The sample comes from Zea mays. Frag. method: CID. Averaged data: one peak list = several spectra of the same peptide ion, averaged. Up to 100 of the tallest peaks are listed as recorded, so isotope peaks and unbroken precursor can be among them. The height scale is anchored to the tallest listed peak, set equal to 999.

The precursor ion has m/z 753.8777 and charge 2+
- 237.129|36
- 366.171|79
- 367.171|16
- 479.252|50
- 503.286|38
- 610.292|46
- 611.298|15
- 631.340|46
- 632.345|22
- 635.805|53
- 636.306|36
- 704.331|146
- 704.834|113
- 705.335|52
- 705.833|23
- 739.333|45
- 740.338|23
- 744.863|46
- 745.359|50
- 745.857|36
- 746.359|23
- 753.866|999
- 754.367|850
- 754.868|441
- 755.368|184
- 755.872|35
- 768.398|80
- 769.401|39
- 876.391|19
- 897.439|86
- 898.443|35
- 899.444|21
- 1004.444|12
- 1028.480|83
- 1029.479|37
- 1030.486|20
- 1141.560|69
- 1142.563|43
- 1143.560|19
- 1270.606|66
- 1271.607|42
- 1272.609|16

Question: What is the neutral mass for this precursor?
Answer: Computed: 1505.741 Da. Method: (m/z − 1.00728) × 2.

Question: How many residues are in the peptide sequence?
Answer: 12 amino acid residues.

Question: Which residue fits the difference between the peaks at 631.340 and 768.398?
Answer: Peak-to-peak difference 137.058; matches histidine (H), residue mass 137.059.

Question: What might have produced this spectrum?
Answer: VHELMEHQTNIR, 0.99

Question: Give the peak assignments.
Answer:
m/z 503.286: y4
m/z 631.340: y5
m/z 768.398: y6
m/z 897.439: y7
m/z 1028.480: y8
m/z 1141.560: y9
m/z 1270.606: y10
m/z 635.805: y10^2
m/z 704.331: y11^2
m/z 237.129: b2
m/z 366.171: b3
m/z 479.252: b4
m/z 610.292: b5
m/z 739.333: b6
m/z 876.391: b7
m/z 1004.444: b8
m/z 744.863: precursor-H2O^2
m/z 745.359: precursor-NH3^2
m/z 753.866: precursor^2
m/z 367.171: int HQT
m/z 611.298: b5 isotope
m/z 632.345: y5 isotope
m/z 636.306: y10^2 isotope
m/z 704.834: y11^2 isotope
m/z 705.335: y11^2 2nd isotope
m/z 705.833: y11^2 3rd isotope
m/z 740.338: b6 isotope
m/z 745.857: precursor-NH3^2 isotope
m/z 746.359: precursor-NH3^2 2nd isotope
m/z 754.367: precursor^2 isotope
m/z 754.868: precursor^2 2nd isotope
m/z 755.368: precursor^2 3rd isotope
m/z 769.401: y6 isotope
m/z 898.443: y7 isotope
m/z 899.444: y7 2nd isotope
m/z 1029.479: y8 isotope
m/z 1030.486: y8 2nd isotope
m/z 1142.563: y9 isotope
m/z 1143.560: y9 2nd isotope
m/z 1271.607: y10 isotope
m/z 1272.609: y10 2nd isotope

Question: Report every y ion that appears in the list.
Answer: y4, y5, y6, y7, y8, y9, y10 and y11.

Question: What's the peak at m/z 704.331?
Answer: You are looking at y11^2 at m/z 704.331, which corresponds to the last 11 residues (HELMEHQTNIR), charge 2+.

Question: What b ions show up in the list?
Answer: b2, b3, b4, b5, b6, b7 and b8.